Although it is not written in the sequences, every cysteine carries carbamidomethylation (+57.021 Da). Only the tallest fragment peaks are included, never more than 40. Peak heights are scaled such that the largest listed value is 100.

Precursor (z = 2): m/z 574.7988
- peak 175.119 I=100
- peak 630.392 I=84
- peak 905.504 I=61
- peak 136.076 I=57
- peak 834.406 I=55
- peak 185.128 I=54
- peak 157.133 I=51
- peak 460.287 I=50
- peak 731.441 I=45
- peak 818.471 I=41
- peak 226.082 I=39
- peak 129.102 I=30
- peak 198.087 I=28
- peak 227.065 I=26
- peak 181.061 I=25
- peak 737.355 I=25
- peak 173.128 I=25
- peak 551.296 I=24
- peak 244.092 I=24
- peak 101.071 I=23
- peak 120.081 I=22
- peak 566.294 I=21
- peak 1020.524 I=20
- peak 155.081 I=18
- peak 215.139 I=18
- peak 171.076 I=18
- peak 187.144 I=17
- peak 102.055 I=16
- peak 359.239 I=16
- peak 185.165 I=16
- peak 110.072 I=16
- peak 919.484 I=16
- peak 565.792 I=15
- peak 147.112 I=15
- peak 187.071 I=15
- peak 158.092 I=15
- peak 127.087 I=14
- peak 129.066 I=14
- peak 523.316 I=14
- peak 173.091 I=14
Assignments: 101.07 = a1, 155.08 = internal TA-H2O, 157.13 = internal AL-CO, 158.09 = y1-NH3, 173.09 = internal TA, 175.12 = y1, 185.13 = internal AL, 187.14 = internal LT-CO, 215.14 = internal LT, 226.08 = b2-H2O, 227.07 = b2-NH3, 244.09 = b2, 359.24 = y3, 460.29 = y4, 565.79 = precursor-H2O++, 566.29 = precursor-H2O++ 13C, 630.39 = y6, 731.44 = y7, 818.47 = y8, 905.50 = y9, 1020.52 = y10
Peptide call: QDSSTGLTALR
Chance of being right: 99%
Mods: none
Chemical formula: C46H81N15O19
Calculated monoisotopic mass: 1147.5833 Da
Share of listed intensity explained: 63%
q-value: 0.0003
From protein: Uncharacterized protein (PHATRDRAFT_bd1686, B7S450)
Taxon: Phaeodactylum tricornutum
Measured neutral mass: 1147.583 Da
Stretches of unproven order: G6-L7, A9-L10

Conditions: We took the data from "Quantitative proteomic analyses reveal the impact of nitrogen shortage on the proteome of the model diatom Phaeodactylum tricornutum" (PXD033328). organism=Phaeodactylum tricornutum. The study provides a reference proteome of the model diatom Phaeodactylum tricornutum under nitrogen shortage. Cells were grown for 7 days in triplicate flasks in nitrogen-rich (10N10P) or nitrate-free (00N10P) artificial seawater medium, and proteomes were compared by label-free quantitative proteomics. The peptides result from digestion with trypsin. Peptides were fragmented with HCD and the spectra were recorded on Q Exactive HF.